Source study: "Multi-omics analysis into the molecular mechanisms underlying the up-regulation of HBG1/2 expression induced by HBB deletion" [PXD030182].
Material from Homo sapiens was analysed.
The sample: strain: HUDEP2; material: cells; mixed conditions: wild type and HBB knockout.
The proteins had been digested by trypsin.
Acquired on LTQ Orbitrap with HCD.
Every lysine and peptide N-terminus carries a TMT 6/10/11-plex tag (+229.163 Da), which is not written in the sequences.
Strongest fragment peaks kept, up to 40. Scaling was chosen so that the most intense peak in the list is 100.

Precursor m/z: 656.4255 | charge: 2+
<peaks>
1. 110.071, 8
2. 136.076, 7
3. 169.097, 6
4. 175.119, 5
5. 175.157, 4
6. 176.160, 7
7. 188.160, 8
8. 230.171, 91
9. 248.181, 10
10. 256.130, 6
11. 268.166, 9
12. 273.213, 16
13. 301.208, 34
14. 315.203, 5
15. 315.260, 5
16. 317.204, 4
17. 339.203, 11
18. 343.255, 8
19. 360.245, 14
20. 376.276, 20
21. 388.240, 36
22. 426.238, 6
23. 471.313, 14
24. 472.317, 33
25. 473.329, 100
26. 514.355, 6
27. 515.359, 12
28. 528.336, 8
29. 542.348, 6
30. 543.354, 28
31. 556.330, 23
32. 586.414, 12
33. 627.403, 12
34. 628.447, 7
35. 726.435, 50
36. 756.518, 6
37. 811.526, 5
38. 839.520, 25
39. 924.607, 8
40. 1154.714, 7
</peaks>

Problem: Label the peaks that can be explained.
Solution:
376.276 y1 +K
473.329 y2 +P
586.414 y3 +L
756.518 y5 +VA
924.607 y7 +PA
301.208 b1 +A
388.240 b2 +S
556.330 b4 +PA
726.435 b6 +VA
839.520 b7 +L
273.213 a1
360.245 a2
528.336 a4
811.526 a7
169.097 int(PA)
256.130 int(SPA)
268.166 int(PAV)
339.203 int(PAVA)
230.171 intact tag

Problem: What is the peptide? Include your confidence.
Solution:
1) ASPAVALPK, 99%

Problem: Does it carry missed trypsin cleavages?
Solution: There are none.

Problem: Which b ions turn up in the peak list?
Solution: b1, b2, b4, b6 and b7.

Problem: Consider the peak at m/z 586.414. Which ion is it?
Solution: The peak at m/z 586.414 is y3: the last 3 residues (LPK), charge 1+.